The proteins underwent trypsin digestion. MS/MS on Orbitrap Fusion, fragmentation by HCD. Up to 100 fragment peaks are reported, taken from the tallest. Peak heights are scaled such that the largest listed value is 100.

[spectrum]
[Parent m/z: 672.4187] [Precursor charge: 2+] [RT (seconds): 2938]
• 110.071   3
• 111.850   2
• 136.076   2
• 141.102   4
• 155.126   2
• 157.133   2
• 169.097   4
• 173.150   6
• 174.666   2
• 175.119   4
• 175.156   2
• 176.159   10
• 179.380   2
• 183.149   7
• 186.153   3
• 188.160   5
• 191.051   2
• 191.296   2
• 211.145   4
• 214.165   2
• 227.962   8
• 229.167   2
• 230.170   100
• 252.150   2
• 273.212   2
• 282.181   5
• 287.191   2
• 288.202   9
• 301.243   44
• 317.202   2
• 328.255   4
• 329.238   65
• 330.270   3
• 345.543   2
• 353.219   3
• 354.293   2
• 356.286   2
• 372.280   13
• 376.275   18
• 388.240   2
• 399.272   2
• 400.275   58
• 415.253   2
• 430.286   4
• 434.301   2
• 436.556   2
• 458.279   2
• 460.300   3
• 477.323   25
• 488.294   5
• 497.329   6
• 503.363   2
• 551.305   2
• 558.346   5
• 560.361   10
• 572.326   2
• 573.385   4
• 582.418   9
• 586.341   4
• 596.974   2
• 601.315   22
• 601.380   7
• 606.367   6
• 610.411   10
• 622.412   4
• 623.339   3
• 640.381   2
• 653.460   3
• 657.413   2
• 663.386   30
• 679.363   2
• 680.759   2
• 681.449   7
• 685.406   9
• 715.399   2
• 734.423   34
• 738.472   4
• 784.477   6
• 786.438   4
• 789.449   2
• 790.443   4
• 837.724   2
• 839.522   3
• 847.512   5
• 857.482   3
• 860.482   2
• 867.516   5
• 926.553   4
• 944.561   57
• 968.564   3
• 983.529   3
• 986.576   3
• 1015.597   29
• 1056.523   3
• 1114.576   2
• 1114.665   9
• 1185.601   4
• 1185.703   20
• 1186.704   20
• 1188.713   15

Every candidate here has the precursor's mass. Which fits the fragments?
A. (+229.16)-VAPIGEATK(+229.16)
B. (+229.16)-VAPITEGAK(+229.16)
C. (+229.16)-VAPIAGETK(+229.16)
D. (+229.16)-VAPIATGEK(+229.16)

C, sequence (+229.16)-VAPIAGETK(+229.16). Count the b and y ions that match: 12 for A, 10 for B, 16 for C and 13 for D.

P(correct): 99%
Ions assigned:
376.275 → y1
477.323 → y2
606.367 → y3
663.386 → y4
734.423 → y5
847.512 → y6
944.561 → y7
1015.597 → y8
329.238 → b1
400.275 → b2
497.329 → b3
610.411 → b4
681.449 → b5
738.472 → b6
867.516 → b7
968.564 → b8
460.300 → y2-17
415.253 → y6-18^2
926.553 → y7-18
301.243 → a1
372.280 → a2
582.418 → a4
839.522 → a7
141.102 → int AP-28
169.097 → int AP
183.149 → int PI-28
211.145 → int PI
282.181 → int API
353.219 → int APIA
230.170 → intact tag